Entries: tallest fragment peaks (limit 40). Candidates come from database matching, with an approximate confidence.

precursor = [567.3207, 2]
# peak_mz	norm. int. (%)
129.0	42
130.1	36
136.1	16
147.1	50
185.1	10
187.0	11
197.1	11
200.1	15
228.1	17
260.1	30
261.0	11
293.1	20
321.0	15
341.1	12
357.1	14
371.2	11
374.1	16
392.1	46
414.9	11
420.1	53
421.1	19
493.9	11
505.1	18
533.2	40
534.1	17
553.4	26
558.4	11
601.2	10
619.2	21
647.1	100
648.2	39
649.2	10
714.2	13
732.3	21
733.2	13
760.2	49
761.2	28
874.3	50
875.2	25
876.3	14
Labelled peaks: {"147.1": "y(1) +K", "260.1": "y(2) +L", "374.1": "y(3) +N", "647.1": "b(5)", "760.2": "b(6) +I", "874.3": "b(7) +N", "129.0": "y(1)-H2O", "357.1": "y(3)-NH3", "558.4": "precursor-H2O(2+)", "648.2": "b(5) M+1", "761.2": "b(6) M+1", "875.2": "b(7) M+1"}
Putative IDs:
1) [Acetyl]-VS[Phospho]PIKINLK (95%)
Chemical formula: C49H89N12O16P | Calculated monoisotopic mass: 1132.6257 Da | Bond coverage: 4 of 8 | Measured neutral mass: 1132.627 Da | Order not shown by the fragments: V1-K5

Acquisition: The analysed material came from Mus musculus. Note that the instrument was Orbitrap Fusion Lumos. Fragment masses are of low resolution, good to about 0.5 m/z.